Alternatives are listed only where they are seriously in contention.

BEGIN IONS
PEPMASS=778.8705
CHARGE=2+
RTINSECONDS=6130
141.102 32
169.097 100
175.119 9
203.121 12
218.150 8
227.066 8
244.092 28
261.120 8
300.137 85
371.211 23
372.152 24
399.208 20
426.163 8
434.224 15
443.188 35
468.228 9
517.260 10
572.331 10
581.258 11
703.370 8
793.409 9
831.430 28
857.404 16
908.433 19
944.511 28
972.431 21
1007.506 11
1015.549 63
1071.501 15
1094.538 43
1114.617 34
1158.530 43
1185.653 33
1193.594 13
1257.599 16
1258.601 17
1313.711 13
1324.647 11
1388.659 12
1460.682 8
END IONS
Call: PAMVSVDYLM[Oxidation]SEAK
Conf.: 0.99
Monoisotopic mass: 1555.7262 Da; Precursor error: +0.1 ppm; Intensity explained: 58%; Order not fixed by the main ion series: P1-A2, Y8-L9, S11-E12, A13-K14
Fragment assignments:
* 141.102 = a2
* 169.097 = b2
* 218.150 = y2
* 300.137 = b3
* 371.211 = a4
* 399.208 = b4
* 434.224 = y4
* 468.228 = b5-18
* 517.260 = y5-64
* 581.258 = y5
* 793.409 = y7-64
* 857.404 = y7
* 908.433 = y8-64
* 972.431 = y8
* 1007.506 = y9-64
* 1071.501 = y9
* 1094.538 = y10-64
* 1158.530 = y10
* 1257.599 = y11
* 1258.601 = y11 isotope
* 1324.647 = y12-64

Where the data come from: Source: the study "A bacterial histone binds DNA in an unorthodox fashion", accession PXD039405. The sample: organism: Bdellovibrio bacteriovorus; material: cells; extract: whole cell extract; method: Q Exactive, HCD, 120 min gradient. Digestion protease: trypsin. Dissociation method: HCD.